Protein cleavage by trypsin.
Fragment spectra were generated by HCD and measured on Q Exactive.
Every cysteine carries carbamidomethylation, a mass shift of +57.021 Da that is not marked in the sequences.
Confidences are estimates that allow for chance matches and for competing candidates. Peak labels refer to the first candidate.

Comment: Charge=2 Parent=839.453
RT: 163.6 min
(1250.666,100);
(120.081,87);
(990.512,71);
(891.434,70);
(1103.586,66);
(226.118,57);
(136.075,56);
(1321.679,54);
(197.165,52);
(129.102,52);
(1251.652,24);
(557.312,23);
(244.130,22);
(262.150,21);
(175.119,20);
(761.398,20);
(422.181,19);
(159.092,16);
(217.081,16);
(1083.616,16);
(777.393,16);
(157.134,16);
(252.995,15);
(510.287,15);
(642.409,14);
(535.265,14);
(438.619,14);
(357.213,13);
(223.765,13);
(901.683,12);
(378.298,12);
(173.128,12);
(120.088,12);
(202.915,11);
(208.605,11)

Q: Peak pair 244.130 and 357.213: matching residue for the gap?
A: Delta = 113.083; match: leucine or isoleucine (L/I) (residue mass 113.084).

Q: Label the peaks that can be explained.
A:
  120.08 imm(F)
  175.12 y1
  226.12 b3-H2O
  244.13 b3
  262.15 y2
  357.21 b4
  422.18 y3
  535.27 y4
  557.31 b6-H2O
  777.39 y6
  891.43 y7
  990.51 y8
  1103.59 y9
  1250.67 y10
  1321.68 y11

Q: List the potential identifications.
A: GSVLAFLVNELLCSR, firm

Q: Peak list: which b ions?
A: b3 and b4.

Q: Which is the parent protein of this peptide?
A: DDT domain-containing protein (NEMVEDRAFT_v1g94111, A7RUU8), residues 184 to 198.

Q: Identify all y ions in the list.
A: y1, y2, y3, y4, y6, y7, y8, y9, y10 and y11.

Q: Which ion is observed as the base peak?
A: The m/z 1250.666 peak is y10, meaning the last 10 residues (FLVNELLCSR), charge 1+.